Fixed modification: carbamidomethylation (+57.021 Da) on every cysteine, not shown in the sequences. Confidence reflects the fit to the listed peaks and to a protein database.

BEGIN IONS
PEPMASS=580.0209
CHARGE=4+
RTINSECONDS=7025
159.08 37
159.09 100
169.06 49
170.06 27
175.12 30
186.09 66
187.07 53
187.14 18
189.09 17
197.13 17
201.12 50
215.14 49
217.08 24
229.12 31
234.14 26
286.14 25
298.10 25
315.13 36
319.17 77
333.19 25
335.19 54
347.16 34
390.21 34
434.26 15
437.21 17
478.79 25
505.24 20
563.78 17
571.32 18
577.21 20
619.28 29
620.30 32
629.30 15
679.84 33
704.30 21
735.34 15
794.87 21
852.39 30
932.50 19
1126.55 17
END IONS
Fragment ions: 159.09 is y3-H2O^2, 169.06 is b2-NH3, 186.09 is b2, 189.09 is TS internal, 201.12 is VT internal, 217.08 is DT internal, 234.14 is y2, 298.10 is b3-NH3, 315.13 is b3, 335.19 is y3, 434.26 is y4, 563.78 is y10^2, 571.32 is y5, 620.30 is y11-H2O^2, 629.30 is y11^2, 679.84 is y12^2, 735.34 is y13-H2O^2, 794.87 is y14^2, 852.39 is y15^2, 1126.55 is y10
Proposed peptides: {"GQELWDTETMGHDVFHVTSK": "confident"}
Modifications: none
Chemical formula: C101H149N27O34S
Error: +2.8 ppm
Share of listed intensity explained: 52%
From protein: Uncharacterized protein T09A5.5 (T09A5.5, P45965)
Location: 118-137
Species: Caenorhabditis elegans
Observed mass: 2316.054 Da

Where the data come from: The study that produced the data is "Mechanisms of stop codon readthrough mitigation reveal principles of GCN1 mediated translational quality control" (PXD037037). The study covers Caenorhabditis elegans and Homo sapiens. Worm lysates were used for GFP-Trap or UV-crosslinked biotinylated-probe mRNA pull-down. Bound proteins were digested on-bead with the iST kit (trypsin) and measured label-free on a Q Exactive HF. The proteins underwent trypsin digestion. Instrument and fragmentation method: Q Exactive HF, HCD.